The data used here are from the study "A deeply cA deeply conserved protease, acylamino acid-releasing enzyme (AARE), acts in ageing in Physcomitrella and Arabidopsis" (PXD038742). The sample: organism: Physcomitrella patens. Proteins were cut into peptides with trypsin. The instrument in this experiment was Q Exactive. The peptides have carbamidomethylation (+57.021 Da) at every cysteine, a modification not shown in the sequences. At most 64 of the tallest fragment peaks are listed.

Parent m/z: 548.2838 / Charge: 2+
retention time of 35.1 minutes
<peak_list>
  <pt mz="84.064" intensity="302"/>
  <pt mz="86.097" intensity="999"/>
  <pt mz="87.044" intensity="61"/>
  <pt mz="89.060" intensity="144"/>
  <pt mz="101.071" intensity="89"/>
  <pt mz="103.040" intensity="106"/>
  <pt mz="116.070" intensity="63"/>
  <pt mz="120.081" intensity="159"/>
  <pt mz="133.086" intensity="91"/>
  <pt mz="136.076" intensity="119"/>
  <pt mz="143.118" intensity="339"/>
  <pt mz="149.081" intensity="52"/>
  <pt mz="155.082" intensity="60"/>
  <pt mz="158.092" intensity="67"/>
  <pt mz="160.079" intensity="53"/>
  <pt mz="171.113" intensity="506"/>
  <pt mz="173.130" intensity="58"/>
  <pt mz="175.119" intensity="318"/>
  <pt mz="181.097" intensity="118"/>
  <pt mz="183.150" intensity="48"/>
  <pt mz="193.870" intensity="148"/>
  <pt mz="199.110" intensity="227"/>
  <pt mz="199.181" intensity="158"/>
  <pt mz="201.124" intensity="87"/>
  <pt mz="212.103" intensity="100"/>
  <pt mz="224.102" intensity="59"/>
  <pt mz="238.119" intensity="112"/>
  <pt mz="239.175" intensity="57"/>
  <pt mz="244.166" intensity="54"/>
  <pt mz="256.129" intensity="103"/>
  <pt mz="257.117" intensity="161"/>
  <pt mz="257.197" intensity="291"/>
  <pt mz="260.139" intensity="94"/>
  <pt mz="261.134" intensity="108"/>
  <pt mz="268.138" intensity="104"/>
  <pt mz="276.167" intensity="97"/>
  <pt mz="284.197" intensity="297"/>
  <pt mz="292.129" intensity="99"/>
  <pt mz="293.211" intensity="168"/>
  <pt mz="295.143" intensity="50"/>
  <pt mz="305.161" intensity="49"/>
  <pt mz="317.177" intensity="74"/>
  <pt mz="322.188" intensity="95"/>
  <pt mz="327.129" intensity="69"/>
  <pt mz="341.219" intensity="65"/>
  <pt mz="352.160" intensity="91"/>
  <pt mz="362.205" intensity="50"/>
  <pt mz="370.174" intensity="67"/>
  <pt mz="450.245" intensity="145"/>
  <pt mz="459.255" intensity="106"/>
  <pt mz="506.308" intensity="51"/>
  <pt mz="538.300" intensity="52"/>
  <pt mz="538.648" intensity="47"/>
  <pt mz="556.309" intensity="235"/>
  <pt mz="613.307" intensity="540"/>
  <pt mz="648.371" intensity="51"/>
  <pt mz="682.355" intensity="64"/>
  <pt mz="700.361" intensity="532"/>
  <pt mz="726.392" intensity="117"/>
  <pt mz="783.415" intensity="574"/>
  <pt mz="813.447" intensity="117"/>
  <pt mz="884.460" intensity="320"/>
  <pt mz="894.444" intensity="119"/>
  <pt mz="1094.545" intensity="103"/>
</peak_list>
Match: GGPTGIYQFR
Reliability: 99%
Alternatives: -
Chemical formula: C50H74N14O14
Error: +2.0 ppm
Share of listed intensity explained: 41%
Bond coverage: 7 of 9
From protein: mRNA decay factor PAT1 domain-containing protein (LOC112285643, A0A2K1K875)
Residues: 400-409
Precursor neutral mass: 1094.553 Da
What each peak is: 86.10 Imm-L/I; 101.07 Imm-Q; 120.08 Imm-F; 136.08 Imm-Y; 158.09 y1-NH3+; 175.12 y1+; 212.10 b3+; 238.12 internal-GPT-H2O; 256.13 internal-GPT; 295.14 b4-H2O+; 305.16 y2-NH3+; 322.19 y2+; 352.16 b5-H2O+; 370.17 b5+; 450.25 y3+; 613.31 y4+; 726.39 y5+; 783.42 y6+; 884.46 y7+
Apparently also in the isolation window: GILISGPPGTGK [z=2] - 171.11 b2+; 284.20 b3+; 362.21 y4+; 459.26 y5+; 556.31 y6+; 700.36 y8+; 813.45 y9+